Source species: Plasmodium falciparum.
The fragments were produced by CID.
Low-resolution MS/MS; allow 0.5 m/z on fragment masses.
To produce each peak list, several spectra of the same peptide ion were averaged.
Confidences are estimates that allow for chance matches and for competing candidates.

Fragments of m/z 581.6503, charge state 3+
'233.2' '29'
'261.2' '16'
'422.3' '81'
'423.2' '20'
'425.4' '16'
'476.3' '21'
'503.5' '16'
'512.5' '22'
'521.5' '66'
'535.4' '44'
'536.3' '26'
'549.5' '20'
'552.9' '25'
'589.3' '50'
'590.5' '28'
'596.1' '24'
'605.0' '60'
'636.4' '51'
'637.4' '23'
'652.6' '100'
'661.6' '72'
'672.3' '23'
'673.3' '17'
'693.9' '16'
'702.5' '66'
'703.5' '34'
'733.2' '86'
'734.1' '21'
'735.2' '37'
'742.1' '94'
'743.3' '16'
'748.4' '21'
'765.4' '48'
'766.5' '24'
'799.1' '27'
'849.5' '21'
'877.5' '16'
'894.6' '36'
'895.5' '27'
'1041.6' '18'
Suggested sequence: FISGAILFEETLFQK (prob. 0.99)
Modified residues: none; Molecular formula: C84H127N17O23; Calculated mass: 1741.9291 Da; Bond coverage: 11 of 14; Organism: Plasmodium falciparum; Residues the ladder does not order: F1-I2, S3-A5
Fragment matches:
'233.2' '29' [a2]
'261.2' '16' [b2]
'422.3' '81' [y3]
'423.2' '20' [y3 13C]
'425.4' '16' [b8(2+)]
'476.3' '21' [b5]
'503.5' '16' [unknown]
'512.5' '22' [y8-H2O(2+)]
'521.5' '66' [y8(2+)]
'535.4' '44' [y4]
'536.3' '26' [unknown]
'549.5' '20' [unknown]
'552.9' '25' [unknown]
'589.3' '50' [b6]
'590.5' '28' [unknown]
'596.1' '24' [b11-H2O(2+)]
'605.0' '60' [b11(2+)]
'636.4' '51' [y5]
'637.4' '23' [y5 13C]
'652.6' '100' [b12-H2O(2+)]
'661.6' '72' [b12(2+)]
'672.3' '23' [unknown]
'673.3' '17' [unknown]
'693.9' '16' [unknown]
'702.5' '66' [b7]
'703.5' '34' [b7 13C]
'733.2' '86' [unknown]
'734.1' '21' [unknown]
'735.2' '37' [b13(2+)]
'742.1' '94' [y13(2+)]
'743.3' '16' [unknown]
'748.4' '21' [y6-NH3]
'765.4' '48' [y6]
'766.5' '24' [y6 13C]
'799.1' '27' [b14(2+)]
'849.5' '21' [b8]
'877.5' '16' [unknown]
'894.6' '36' [y7]
'895.5' '27' [unknown]
'1041.6' '18' [y8]